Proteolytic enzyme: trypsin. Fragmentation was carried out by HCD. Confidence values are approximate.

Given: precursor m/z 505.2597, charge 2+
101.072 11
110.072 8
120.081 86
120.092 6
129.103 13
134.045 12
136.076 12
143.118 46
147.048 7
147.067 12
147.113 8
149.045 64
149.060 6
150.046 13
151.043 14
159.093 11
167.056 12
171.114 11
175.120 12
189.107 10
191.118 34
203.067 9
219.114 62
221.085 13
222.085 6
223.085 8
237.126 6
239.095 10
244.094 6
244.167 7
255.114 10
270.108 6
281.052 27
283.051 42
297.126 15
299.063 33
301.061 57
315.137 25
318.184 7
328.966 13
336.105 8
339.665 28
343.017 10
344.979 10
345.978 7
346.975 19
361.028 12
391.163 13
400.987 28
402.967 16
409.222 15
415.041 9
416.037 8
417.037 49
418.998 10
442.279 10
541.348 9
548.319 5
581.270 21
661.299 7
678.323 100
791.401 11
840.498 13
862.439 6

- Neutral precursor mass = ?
  With 1.00728 as the proton mass, (m/z − 1.00728) × 2 = 1008.505 Da.

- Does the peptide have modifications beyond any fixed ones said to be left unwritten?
  No, none to report.

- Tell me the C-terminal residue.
  Arginine, R.

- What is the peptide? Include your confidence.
  FALPGDFSR (almost certain, 99%)

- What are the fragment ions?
  175.120 y(1) | 409.222 y(3) | 581.270 y(5) | 678.323 y(6) | 339.665 y(6) 2+ | 791.401 y(7) | 862.439 y(8) | 219.114 b(2) | 661.299 y(6)-NH3 | 191.118 a(2) | 270.108 int. PGD | 120.081 imm. F

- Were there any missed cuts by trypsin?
  Zero.